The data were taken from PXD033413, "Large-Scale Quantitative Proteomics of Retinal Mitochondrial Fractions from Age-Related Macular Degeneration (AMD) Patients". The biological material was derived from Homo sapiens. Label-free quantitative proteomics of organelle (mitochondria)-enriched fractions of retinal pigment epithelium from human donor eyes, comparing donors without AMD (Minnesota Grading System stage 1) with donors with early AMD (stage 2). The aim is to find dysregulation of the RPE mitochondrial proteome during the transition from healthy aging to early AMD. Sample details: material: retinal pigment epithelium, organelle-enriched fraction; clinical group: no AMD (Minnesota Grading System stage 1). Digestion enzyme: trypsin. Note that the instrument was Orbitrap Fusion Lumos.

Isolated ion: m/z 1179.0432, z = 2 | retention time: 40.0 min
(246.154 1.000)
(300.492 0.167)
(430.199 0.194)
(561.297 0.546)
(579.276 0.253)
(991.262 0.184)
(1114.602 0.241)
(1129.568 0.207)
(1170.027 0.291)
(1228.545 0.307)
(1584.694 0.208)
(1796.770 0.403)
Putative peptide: SGERPVTAGEEDEQVPDSIDAR, uncertain, 60%
Peak identities:
(246.154 1.000) (y2)
(300.492 0.167) (none)
(430.199 0.194) (b4)
(561.297 0.546) (y5)
(579.276 0.253) (none)
(991.262 0.184) (none)
(1114.602 0.241) (none)
(1129.568 0.207) (y10)
(1170.027 0.291) (parent-H2O++)
(1228.545 0.307) (b12)
(1584.694 0.208) (b15)
(1796.770 0.403) (b17)